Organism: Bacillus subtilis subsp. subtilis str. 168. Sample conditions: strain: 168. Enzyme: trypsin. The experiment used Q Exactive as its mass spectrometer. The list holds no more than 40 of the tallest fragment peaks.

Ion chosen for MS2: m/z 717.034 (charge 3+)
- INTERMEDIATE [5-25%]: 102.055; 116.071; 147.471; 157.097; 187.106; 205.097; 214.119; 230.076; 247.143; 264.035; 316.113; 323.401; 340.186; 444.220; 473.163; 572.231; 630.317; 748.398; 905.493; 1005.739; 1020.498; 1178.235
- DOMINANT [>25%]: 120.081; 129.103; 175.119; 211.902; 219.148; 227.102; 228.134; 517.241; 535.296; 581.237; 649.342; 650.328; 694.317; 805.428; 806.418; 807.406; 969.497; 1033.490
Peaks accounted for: 175.119 (y1) | 581.237 (y5) | 694.317 (y6) | 807.406 (y7) | 1033.490 (y9) | 157.097 (b2) | 228.134 (b3) | 517.241 (y5-CH4SO) | 630.317 (y6-CH4SO) | 969.497 (y9-CH4SO) | 129.103 (a2) | 340.186 (int ELP) | 102.055 (Imm-E)
Match: GVAIIM(+15.99)VSSELPEILGM(+15.99)SDR (90%)
Calculated monoisotopic mass: 2148.0806 Da
Backbone bonds with an ion: 7 of 19
Source protein: Ribose import ATP-binding protein RbsA (rbsA, P36947)
Stretches of unproven order: G1-V2, I4-L11, P12-E13, G16-D19